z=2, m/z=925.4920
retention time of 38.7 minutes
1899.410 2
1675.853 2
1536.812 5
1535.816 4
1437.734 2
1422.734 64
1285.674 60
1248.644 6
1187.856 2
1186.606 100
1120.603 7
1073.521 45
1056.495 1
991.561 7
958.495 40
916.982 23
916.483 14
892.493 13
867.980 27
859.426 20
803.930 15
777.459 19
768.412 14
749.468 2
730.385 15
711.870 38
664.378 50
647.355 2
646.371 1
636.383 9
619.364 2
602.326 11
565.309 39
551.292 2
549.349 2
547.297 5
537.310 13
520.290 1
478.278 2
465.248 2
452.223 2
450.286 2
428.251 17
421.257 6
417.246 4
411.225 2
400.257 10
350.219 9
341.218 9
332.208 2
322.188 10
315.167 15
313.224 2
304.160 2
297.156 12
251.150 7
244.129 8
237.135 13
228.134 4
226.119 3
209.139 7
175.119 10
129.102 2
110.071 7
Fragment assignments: 175.119 is y1 | 304.160 is y2 | 417.246 is y3 | 602.326 is y5 | 730.385 is y6 | 859.426 is y7 | 958.495 is y8 | 1073.521 is y9 | 1186.606 is y10 | 1285.674 is y11 | 1422.734 is y12 | 711.870 is y12++ | 1535.816 is y13 | 768.412 is y13++ | 803.930 is y14++ | 867.980 is y15++ | 244.129 is b2 | 315.167 is b3 | 428.251 is b4 | 565.309 is b5 | 664.378 is b6 | 777.459 is b7 | 892.493 is b8 | 991.561 is b9 | 1120.603 is b10 | 1675.853 is b15 | 1056.495 is y9-NH3 | 226.119 is b2-H2O | 297.156 is b3-H2O | 411.225 is b4-NH3 | 547.297 is b5-H2O | 646.371 is b6-H2O | 647.355 is b6-NH3 | 400.257 is a4 | 537.310 is a5 | 636.383 is a6 | 749.468 is a7 | 916.483 is p-H2O++ | 916.982 is p-NH3++ | 209.139 is internal-HV-CO | 237.135 is internal-HV | 251.150 is internal-IH | 313.224 is internal-KAI | 322.188 is internal-AIH | 350.219 is internal-IHV | 421.257 is internal-AIHV | 465.248 is internal-HVLD | 110.071 is H immonium | 1536.812 is y13 isotope
Possible sequences:
* DKAIHVLDVEQGQLER: 0.99
Error: +0.0 ppm
Bond coverage: 14 of 15
Protein's organism: Homo sapiens
Observed mass: 1848.969 Da

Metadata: Sampled organism(s): Homo sapiens. Digest: trypsin. Acquired with HCD fragmentation.